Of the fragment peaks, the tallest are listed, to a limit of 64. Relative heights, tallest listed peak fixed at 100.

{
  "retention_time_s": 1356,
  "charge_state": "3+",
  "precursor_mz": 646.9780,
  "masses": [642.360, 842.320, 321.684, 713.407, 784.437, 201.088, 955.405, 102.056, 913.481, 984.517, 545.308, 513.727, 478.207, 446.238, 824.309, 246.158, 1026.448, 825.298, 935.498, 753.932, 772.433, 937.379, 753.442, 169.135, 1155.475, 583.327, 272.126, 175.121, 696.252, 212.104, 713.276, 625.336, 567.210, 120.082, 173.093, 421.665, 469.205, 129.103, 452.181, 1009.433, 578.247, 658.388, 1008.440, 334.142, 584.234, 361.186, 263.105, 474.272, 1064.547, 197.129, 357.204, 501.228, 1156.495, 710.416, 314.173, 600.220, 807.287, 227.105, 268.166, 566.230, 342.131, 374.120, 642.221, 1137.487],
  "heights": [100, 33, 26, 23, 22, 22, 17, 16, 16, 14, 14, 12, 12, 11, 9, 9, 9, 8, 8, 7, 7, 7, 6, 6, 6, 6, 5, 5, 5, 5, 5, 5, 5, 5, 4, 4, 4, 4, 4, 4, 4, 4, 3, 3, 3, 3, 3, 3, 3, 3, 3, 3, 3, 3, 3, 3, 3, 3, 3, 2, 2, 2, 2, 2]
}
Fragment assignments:
175.121	y1 +R
246.158	y2 +A
446.238	y4 +AE
545.308	y5 +V
642.360	y6 +P
321.684	y6^2
357.204	y7^2 +A
784.437	y8 +A
913.481	y9 +E
984.517	y10 +A
469.205	b5
584.234	b6 +D
713.276	b7 +E
842.320	b8 +E
955.405	b9 +I
1026.448	b10 +A
1155.475	b11 +E
625.336	y6-NH3
452.181	b5-NH3
566.230	b6-H2O
567.210	b6-NH3
696.252	b7-NH3
824.309	b8-H2O
825.298	b8-NH3
1008.440	b10-H2O
1137.487	b11-H2O
169.135	int PV-CO
173.093	int AE-CO
197.129	int PV
201.088	int AE
212.104	int GGP
227.105	int PE
268.166	int APV
272.126	int AEA
314.173	int EIA
342.131	int PED
374.120	int EDE
600.220	int PEDEE
102.056	imm E
Proposed sequence: QGGPEDEEIAEAAPVAEAR
ID confidence: 0.99
PTMs: none | Molecular formula: C80H127N23O33 | Theoretical neutral mass: 1937.8967 Da | Precursor mass error: +8.0 ppm | Matched intensity: 75% | Bond coverage: 13 of 18 | Protein: Large ribosomal subunit protein bL9 (rplI, A0A4P6HLC9) | Precursor neutral mass: 1937.912 Da | Order taken from the database: Q1-E5, A16-E17

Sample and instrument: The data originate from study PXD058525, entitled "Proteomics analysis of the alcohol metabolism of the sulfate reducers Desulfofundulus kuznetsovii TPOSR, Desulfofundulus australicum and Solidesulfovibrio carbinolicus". Conditions of this sample: material: cells; genotype: wild type; treatment: electron donor: ethanol; dose: 20 mM; medium: sulfate basal medium with cobalt and vitamin B12; time: mid-exponential phase. Peptides were generated by digestion with trypsin. Mass spectrometer Orbitrap Exploris 480, fragmentation HCD.